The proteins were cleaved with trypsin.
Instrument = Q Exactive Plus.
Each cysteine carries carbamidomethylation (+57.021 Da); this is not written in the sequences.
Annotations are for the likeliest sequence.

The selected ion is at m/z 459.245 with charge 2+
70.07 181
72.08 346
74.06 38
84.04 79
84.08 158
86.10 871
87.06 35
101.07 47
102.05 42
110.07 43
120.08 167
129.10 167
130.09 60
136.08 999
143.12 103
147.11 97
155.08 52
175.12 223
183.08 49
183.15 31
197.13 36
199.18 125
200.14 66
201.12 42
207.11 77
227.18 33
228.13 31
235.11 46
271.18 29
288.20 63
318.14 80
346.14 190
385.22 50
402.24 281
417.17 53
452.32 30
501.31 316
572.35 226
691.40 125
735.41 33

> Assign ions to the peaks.
m/z 175.12: y1 +R
m/z 288.20: y2 +I
m/z 402.24: y3 +N
m/z 501.31: y4 +V
m/z 572.35: y5 +A
m/z 735.41: y6 +Y
m/z 183.08: b2 +(pyro)-QA
m/z 346.14: b3 +Y
m/z 417.17: b4 +A
m/z 271.18: y2-NH3
m/z 385.22: y3-NH3
m/z 84.04: a1
m/z 155.08: a2
m/z 318.14: a3
m/z 200.14: NI-CO internal
m/z 207.11: AY-CO internal
m/z 228.13: NI internal
m/z 235.11: AY internal
m/z 72.08: imm(V)
m/z 86.10: imm(L/I)
m/z 87.06: imm(N)
m/z 101.07: imm(Q)
m/z 136.08: imm(Y)

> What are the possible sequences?
  (pyro)-QAYAVNIR: 0.99

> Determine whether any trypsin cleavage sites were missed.
It has none.

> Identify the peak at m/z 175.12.
What appears at m/z 175.12 is y1, namely the last residue (R), charge 1+.

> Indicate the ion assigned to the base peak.
mz=136.08; ion=imm(Y); description=the immonium ion of tyrosine